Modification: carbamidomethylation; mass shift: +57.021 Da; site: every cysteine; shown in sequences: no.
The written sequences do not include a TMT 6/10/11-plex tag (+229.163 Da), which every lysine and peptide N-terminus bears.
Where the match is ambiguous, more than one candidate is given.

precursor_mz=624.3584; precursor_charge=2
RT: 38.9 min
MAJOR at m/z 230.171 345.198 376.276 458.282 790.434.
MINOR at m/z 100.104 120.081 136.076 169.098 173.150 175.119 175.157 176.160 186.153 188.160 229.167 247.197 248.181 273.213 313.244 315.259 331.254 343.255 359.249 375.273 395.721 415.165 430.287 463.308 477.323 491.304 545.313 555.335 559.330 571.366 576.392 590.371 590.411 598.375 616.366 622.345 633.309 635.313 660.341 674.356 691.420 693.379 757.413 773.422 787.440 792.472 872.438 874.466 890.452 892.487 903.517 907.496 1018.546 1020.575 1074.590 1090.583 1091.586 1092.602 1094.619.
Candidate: DLPAMDK (confidence 99%)
Mods: only the fixed ones
Molecular formula: C49[13C]8H96N10[15N]2O16S
Calculated monoisotopic mass: 1246.6997 Da
Precursor mass error: +2.0 ppm
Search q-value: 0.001
Protein match: Dysferlin (Dysf, Q9ESD7)
Organism: Mus musculus
Peak annotations: 169.10 int(PA) | 230.17 tag ion | 345.20 b1 | 359.25 y1-NH3 | 376.28 y1 | 395.72 y5^2 | 415.17 int(PAMD) | 430.29 a2 | 458.28 b2 | 491.30 y2 | 555.34 b3 | 622.35 y3 | 693.38 y4 | 757.41 b5 | 790.43 y5 | 872.44 b6 | 903.52 y6

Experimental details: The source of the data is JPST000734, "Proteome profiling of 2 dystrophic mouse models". Material from Mus musculus was analysed. Sample conditions: strain: C57BL/6 background; material: tibialis anterior muscle; health: mixed: healthy and Duchenne muscular dystrophy models; multiplexed genotypes: wild type, mdx, mdx52 (3 mice each); fraction: IEF fraction 26. The peptides come from proteins digested with trypsin. Fragmentation was carried out by HCD, with Q Exactive as the instrument.